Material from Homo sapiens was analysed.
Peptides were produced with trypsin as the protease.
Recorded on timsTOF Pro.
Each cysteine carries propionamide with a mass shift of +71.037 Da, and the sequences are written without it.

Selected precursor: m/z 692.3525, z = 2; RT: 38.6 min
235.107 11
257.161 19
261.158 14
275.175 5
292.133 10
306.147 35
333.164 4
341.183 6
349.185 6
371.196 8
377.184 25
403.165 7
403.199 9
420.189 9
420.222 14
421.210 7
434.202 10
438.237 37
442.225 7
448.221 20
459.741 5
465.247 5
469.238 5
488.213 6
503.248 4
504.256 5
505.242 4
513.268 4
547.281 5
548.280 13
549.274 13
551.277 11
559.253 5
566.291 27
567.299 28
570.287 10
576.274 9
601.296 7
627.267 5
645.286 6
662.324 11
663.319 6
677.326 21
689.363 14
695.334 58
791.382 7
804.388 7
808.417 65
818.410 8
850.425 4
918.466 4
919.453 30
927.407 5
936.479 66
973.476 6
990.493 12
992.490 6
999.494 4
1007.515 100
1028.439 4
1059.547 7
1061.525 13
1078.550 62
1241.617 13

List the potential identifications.
- AAYAAQLEQYQK: 0.99

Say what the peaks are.
  275.18 y2
  438.24 y3
  566.29 y4
  695.33 y5
  808.42 y6
  936.48 y7
  1007.52 y8
  504.26 y8++
  1078.55 y9
  1241.62 y10
  306.15 b3
  377.18 b4
  448.22 b5
  576.27 b6
  689.36 b7
  818.41 b8
  257.16 y2-H2O
  420.22 y3-H2O
  421.21 y3-NH3
  548.28 y4-H2O
  549.27 y4-NH3
  677.33 y5-H2O
  791.38 y6-NH3
  918.47 y7-H2O
  919.45 y7-NH3
  459.74 y7-H2O++
  990.49 y8-NH3
  1061.53 y9-NH3
  559.25 b6-NH3
  349.19 a4
  235.11 internal AY
  371.20 internal QLE
  420.19 internal QYQ
  434.20 internal YAAQ

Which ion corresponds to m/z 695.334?
The peak at m/z 695.334 comes from y5, that is, the last 5 residues (EQYQK), charge 1+.

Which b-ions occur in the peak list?
b3, b4, b5, b6, b7 and b8.